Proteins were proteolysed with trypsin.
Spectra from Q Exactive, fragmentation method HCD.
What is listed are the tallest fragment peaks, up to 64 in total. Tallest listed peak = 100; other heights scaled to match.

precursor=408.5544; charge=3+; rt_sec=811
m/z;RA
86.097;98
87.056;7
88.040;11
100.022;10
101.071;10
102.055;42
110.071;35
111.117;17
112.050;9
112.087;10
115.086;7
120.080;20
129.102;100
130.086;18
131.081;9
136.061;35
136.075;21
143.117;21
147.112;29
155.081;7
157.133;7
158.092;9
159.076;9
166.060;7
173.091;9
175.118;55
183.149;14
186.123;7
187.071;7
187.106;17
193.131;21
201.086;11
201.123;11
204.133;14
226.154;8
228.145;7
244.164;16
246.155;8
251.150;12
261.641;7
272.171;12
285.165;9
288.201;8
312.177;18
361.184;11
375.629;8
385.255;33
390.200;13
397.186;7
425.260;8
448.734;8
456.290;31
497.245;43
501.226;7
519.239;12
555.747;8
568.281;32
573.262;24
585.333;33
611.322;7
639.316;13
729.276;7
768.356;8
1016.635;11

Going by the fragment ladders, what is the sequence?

At charge 3+, a precursor m/z of 408.5544 gives a neutral mass of 1222.641 Da.

The y series goes from the C-terminus, and its starting value is water plus a proton (19.018):
y1 175.118: +156.100 = R
y2 288.201: +113.083 = L/I
y3 385.255: +97.054 = P
y4 456.290: +71.035 = A
y5 585.333: +129.043 = E
Remaining mass between the last y ion and MH+: 638.32 = residues left unassigned

b ladder as read from the N-terminus, with a proton (1.007) as the base:
b2 228.145: +227.138 = a gap that fits A + R, or L/I + N, or Q + V (order open)
b3 285.165: +57.020 = G
b5 497.245: +212.080 = a gap that fits D + P (order open)
b6 568.281: +71.036 = A
b7 639.316: +71.035 = A
b8 768.356: +129.040 = E

Putting the steps together: <gap 227.138>G<gap 212.080>AAEAPLR. This is not a full sequence. I and L are not distinguished.

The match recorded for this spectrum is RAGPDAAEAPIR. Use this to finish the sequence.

227.138 = RA (calculated 227.138)
212.080 = PD (calculated 212.080)
Total: 1222.642 Da calculated, 1222.641 Da from the precursor.

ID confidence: near certain
Fragment annotation: 86.097: L/I immonium | 88.040: D immonium | 102.055: E immonium | 112.087: R-NH3 immonium | 158.092: y1-NH3 | 175.118: y1 | 193.131: y3++ | 228.145: b2 | 285.165: b3 | 288.201: y2 | 385.255: y3 | 456.290: y4 | 497.245: b5 | 568.281: b6 | 585.333: y5 | 611.322: a7 | 639.316: b7 | 768.356: b8